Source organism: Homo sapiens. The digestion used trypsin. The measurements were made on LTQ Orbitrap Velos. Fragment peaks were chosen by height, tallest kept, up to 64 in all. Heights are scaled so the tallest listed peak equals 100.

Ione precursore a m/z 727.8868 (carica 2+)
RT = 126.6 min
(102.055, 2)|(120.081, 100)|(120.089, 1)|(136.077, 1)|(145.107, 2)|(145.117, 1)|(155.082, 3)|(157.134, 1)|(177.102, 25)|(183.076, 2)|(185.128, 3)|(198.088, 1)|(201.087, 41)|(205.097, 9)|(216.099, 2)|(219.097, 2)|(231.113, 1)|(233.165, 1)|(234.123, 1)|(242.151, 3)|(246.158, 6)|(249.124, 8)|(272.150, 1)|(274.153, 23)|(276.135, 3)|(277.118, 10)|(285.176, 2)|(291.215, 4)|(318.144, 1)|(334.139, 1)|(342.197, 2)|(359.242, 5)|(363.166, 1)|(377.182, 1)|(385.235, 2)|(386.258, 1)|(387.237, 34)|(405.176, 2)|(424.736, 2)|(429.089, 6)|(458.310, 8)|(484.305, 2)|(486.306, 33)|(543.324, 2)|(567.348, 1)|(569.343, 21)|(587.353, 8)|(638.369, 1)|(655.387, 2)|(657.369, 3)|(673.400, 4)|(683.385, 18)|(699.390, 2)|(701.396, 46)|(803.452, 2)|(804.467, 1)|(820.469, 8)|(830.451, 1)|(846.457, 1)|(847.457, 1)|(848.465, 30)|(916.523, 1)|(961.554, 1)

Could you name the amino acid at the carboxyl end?
Alanine (A)

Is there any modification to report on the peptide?
The answer is yes: an iTRAQ 4-plex tag on the N-terminus.

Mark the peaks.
{"219.097": "y_2 +EA", "274.153": "b_1 +[+144.1021]-E", "387.237": "b_2 +I", "486.306": "b_3 +V", "587.353": "b_4 +T", "701.396": "b_5 +N", "848.465": "b_6 +F", "961.554": "b_7 +L", "201.087": "y_2-H2O", "405.176": "y_4-H2O", "569.343": "b_4-H2O", "683.385": "b_5-H2O", "830.451": "b_6-H2O", "246.158": "a_1", "359.242": "a_2", "458.310": "a_3", "673.400": "a_5", "820.469": "a_6", "157.134": "LA-CO internal", "177.102": "GF-CO internal", "185.128": "LA internal", "198.088": "TN-H2O internal", "205.097": "GF internal", "216.099": "TN internal", "242.151": "LAG internal", "249.124": "FE-CO internal", "276.135": "AGF internal", "277.118": "FE internal", "334.139": "GFE internal", "363.166": "TNF internal", "102.055": "imm. E", "120.081": "imm. F"}

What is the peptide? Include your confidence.
[+144.1021]-EIVTNFLAGFEA [99%]

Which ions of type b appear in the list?
b1, b2, b3, b4, b5, b6 and b7.

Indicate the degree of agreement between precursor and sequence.
Using the theoretical m/z of 727.8860, one obtains an error of +1.1 ppm.